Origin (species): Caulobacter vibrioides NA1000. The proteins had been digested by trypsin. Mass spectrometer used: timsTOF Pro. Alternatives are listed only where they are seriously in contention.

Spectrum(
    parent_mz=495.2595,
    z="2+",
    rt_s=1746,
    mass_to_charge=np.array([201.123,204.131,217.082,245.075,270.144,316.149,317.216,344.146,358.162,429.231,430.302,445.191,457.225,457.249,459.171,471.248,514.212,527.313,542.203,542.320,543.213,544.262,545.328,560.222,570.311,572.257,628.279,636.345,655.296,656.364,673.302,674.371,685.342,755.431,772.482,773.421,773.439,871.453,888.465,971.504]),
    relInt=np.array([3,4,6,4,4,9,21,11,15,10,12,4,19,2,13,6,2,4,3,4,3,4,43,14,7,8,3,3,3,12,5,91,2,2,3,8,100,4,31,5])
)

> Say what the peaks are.
204.13	y2
317.22	y3
430.30	y4
545.33	y5
674.37	y6
773.44	y7
888.47	y8
217.08	b2
316.15	b3
445.19	b4
560.22	b5
673.30	b6
527.31	y5-18
656.36	y6-18
755.43	y7-18
542.20	b5-18
655.30	b6-18
245.08	int Q[Deamidated]D
344.15	int DVQ[Deamidated]
358.16	int Q[Deamidated]DI
457.23	int VQ[Deamidated]DI
459.17	int DVQ[Deamidated]D

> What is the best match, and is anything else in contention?
* TDVQ[Deamidated]DIIGK: confident, 99%

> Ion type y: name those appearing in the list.
y2, y3, y4, y5, y6, y7 and y8.

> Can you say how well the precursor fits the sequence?
The expected m/z is 495.2611, making the error -3.3 ppm.